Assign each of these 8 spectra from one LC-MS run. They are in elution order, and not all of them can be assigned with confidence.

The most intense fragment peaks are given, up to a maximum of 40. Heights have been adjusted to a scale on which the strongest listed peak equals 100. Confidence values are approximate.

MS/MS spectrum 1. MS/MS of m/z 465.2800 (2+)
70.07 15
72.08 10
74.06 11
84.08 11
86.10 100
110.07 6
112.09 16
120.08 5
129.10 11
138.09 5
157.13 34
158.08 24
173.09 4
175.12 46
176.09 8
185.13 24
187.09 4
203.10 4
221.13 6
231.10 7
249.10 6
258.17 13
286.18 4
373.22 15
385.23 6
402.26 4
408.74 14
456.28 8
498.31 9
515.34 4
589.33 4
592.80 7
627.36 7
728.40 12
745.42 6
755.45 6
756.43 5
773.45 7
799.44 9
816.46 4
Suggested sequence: unknown

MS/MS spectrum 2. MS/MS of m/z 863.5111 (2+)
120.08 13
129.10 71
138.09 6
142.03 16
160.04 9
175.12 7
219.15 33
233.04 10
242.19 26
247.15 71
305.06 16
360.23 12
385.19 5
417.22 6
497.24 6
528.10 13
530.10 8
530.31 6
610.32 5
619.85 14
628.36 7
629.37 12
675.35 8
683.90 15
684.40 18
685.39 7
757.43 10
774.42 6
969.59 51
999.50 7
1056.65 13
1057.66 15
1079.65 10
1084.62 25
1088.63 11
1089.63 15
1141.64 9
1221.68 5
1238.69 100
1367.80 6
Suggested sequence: VFIKPGNGK[+43.0058]IVINQR (likely)
Explained peaks: 120.08 [immonium F], 175.12 [y1], 219.15 [a2], 242.19 [internal IK], 247.15 [b2], 360.23 [b3], 417.22 [y3], 530.31 [y4], 619.85 [y11^2+], 629.37 [y5], 683.90 [y12^2+], 684.40 [y12^2+ 13C], 1079.65 [b10-H2O], 1084.62 [y9], 1141.64 [y10], 1221.68 [y11-NH3], 1238.69 [y11]

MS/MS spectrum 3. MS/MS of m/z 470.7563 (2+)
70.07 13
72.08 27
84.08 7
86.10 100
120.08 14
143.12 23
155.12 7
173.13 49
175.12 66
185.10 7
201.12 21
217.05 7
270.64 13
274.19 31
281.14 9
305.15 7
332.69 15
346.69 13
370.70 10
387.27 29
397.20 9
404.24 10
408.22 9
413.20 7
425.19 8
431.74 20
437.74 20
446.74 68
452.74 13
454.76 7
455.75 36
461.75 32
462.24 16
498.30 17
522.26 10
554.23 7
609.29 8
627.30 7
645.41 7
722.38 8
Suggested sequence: SILSELVR, carrying an aluminium ion in place of three protons (+23.958 Da) at an undetermined site (very likely)
Explained peaks: 72.08 [immonium V], 86.10 [immonium L/I], 173.13 [a2], 175.12 [y1], 201.12 [b2], 270.64 [y4^2+], 274.19 [y2], 305.15 [y5-H2O^2+], 370.70 [y6^2+], 387.27 [y3], 461.75 [precursor-H2O^2+], 462.24 [precursor-NH3^2+], 522.26 [y4-H2O], 554.23 [b5], 609.29 [y5-H2O], 627.30 [y5], 722.38 [y6-H2O]

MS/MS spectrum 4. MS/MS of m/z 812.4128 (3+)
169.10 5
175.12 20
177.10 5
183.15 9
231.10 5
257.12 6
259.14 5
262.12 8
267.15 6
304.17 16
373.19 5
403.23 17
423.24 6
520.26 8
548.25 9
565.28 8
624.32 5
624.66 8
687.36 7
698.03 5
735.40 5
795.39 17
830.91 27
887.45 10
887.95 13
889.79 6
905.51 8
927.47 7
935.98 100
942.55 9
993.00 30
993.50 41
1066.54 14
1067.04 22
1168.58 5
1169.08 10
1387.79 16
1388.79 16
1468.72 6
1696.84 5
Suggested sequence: VGFFNPIASEK[+42.0106]EEGTRLDLDR (likely)
Explained peaks: 175.12 [y1], 262.12 [internal FN], 304.17 [b3], 403.23 [y3], 548.25 [b5-NH3], 565.28 [b5], 687.36 [y11^2+], 795.39 [y13^2+], 830.91 [y14^2+], 887.45 [y15^2+], 887.95 [y15^2+ 13C], 927.47 [y16-NH3^2+], 935.98 [y16^2+], 993.00 [y17^2+], 993.50 [y17^2+ 13C], 1066.54 [y18^2+], 1067.04 [y18^2+ 13C], 1168.58 [y20^2+], 1169.08 [y20^2+ 13C]

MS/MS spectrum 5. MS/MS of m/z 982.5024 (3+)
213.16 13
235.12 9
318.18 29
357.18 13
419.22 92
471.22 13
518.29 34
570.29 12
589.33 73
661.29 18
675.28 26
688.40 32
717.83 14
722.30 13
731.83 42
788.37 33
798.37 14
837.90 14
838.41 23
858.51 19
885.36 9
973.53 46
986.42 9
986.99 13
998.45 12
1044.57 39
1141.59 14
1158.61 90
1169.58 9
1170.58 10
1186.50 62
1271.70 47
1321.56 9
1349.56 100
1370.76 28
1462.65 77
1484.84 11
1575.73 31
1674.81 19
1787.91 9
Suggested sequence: AEYTPHVDTGDYIIVLNADK[+42.0106]VAVTGNK (very likely)
Chemical formula: C131H205N33O44
Error: +1.2 ppm
Bonds covered: 15 of 26
Explained peaks: 213.16 [internal IV], 235.12 [internal PH], 318.18 [y3], 357.18 [internal ADK[+42.0106]], 419.22 [y4], 471.22 [internal NADK[+42.0106]], 518.29 [y5], 589.33 [y6], 675.28 [b12^2+], 688.40 [y7], 731.83 [b13^2+], 788.37 [b14^2+], 798.37 [b7], 837.90 [b15^2+], 838.41 [b15^2+ 13C], 858.51 [y8], 973.53 [y9], 986.99 [b18^2+], 1044.57 [y10], 1141.59 [y11-NH3], 1158.61 [y11], 1170.58 [b21-NH3^2+], 1186.50 [b11], 1271.70 [y12], 1321.56 [a12], 1349.56 [b12], 1370.76 [y13], 1462.65 [b13], 1575.73 [b14], 1674.81 [b15]

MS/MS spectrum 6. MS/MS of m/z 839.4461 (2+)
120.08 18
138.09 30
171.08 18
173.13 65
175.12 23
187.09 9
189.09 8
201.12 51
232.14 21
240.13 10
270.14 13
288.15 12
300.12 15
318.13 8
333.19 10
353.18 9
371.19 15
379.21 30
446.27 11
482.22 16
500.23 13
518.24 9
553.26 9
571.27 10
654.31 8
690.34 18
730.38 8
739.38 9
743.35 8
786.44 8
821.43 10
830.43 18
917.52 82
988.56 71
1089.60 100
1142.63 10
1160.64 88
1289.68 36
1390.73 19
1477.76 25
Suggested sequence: SLSTEATAKIVSE[-18.0106]FGR (likely); else SLSTEATAKIVS[-18.0106]EFGR (long shot)
Explained peaks, assuming the first: 120.08 [immonium F], 171.08 [internal ST-H2O], 173.13 [a2], 175.12 [y1], 189.09 [internal ST], 201.12 [b2], 232.14 [y2], 270.14 [b3-H2O], 288.15 [b3], 300.12 [internal STE-H2O], 318.13 [internal STE], 371.19 [b4-H2O], 379.21 [y3], 500.23 [b5-H2O], 518.24 [b5], 571.27 [b6-H2O], 730.38 [y14-H2O^2+], 739.38 [y14^2+], 830.43 [precursor-H2O^2+], 917.52 [y8], 988.56 [y9], 1089.60 [y10], 1142.63 [y11-H2O], 1160.64 [y11], 1289.68 [y12], 1390.73 [y13], 1477.76 [y14]

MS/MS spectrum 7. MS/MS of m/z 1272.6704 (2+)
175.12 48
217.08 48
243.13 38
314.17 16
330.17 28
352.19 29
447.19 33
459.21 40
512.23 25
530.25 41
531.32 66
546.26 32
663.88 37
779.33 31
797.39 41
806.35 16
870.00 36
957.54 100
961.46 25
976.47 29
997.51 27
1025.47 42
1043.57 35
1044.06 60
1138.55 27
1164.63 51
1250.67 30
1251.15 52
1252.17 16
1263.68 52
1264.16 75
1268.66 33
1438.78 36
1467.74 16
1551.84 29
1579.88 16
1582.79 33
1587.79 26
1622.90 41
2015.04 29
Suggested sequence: SELEAFEVALENVRPTVEVK[+42.0106]SR (toss-up)
Explained peaks: 175.12 [y1], 217.08 [b2], 243.13 [internal EL], 314.17 [internal LEA], 330.17 [b3], 459.21 [b4], 512.23 [b5-H2O], 530.25 [b5], 531.32 [y4], 663.88 [y11^2+], 806.35 [b7], 870.00 [y15^2+], 957.54 [y8], 976.47 [b9], 1043.57 [y18^2+], 1164.63 [y20^2+], 1263.68 [precursor-H2O^2+], 1264.16 [precursor-NH3^2+], 1438.78 [y12-NH3], 1551.84 [y13-NH3], 1587.79 [b14], 1622.90 [y14-NH3]

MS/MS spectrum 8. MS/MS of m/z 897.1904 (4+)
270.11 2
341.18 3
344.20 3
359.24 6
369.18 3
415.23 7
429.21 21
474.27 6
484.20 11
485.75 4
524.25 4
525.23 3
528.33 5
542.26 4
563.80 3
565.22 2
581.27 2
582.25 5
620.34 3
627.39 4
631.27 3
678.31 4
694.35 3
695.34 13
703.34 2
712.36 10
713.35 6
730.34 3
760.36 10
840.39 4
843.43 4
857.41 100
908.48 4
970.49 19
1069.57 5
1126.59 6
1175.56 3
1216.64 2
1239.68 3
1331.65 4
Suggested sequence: EANNLGIPVFAIVDTN[+0.9840]SNPDGVDYVIPGNDDAIR (toss-up); else EANNLGIPVFAIVDTNSN[+0.9840]PDGVDYVIPGNDDAIR (toss-up); else EANNLGIPVFAIVDTNSNPDGVDYVIPGNDDAIR isolated at M+1 (long shot)
Explained peaks, assuming the first: 270.11 [internal PDG], 344.20 [internal PVF], 359.24 [y3], 369.18 [internal PDGV], 415.23 [internal PVFA], 429.21 [y8^2+], 474.27 [y4], 484.20 [internal PDGVD], 485.75 [y9^2+], 524.25 [b5-H2O], 525.23 [b5-NH3], 542.26 [b5], 581.27 [b6-H2O], 582.25 [b6-NH3], 627.39 [internal PVFAIV], 694.35 [b7-H2O], 695.34 [b7-NH3], 703.34 [y6], 712.36 [b7], 760.36 [y7], 840.39 [y8-NH3], 857.41 [y8], 908.48 [b9], 970.49 [y9], 1069.57 [y10], 1126.59 [b11], 1239.68 [b12]

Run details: The sample was digested using trypsin. Fragmentation technique: HCD.